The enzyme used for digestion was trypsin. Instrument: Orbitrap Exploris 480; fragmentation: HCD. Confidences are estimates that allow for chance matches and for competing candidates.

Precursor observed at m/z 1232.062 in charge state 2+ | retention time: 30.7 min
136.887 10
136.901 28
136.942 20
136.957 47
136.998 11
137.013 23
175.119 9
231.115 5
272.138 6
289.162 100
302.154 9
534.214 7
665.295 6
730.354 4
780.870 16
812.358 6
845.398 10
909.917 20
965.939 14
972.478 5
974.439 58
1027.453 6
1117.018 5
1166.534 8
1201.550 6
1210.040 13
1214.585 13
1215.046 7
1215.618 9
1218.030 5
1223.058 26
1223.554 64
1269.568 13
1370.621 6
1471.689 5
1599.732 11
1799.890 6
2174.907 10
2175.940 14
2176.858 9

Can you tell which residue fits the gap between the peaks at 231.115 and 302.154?
Gap of 71.039 observed, consistent with residue mass 71.037 for alanine (A).

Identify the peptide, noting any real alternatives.
MVAVDEEETYLRTNFSSSDNR
P(correct): 0.99

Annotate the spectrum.
175.119 [y1], 231.115 [b2], 272.138 [y2-NH3], 289.162 [y2], 302.154 [b3], 665.295 [y6], 730.354 [y12^2], 780.870 [y13^2], 812.358 [y7], 845.398 [y14^2], 909.917 [y15^2], 965.939 [y16-NH3^2], 974.439 [y16^2], 1027.453 [y9], 1117.018 [y19^2], 1166.534 [y20^2], 1223.058 [precursor-H2O^2], 1223.554 [precursor-NH3^2]

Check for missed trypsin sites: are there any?
missed=1; after R12.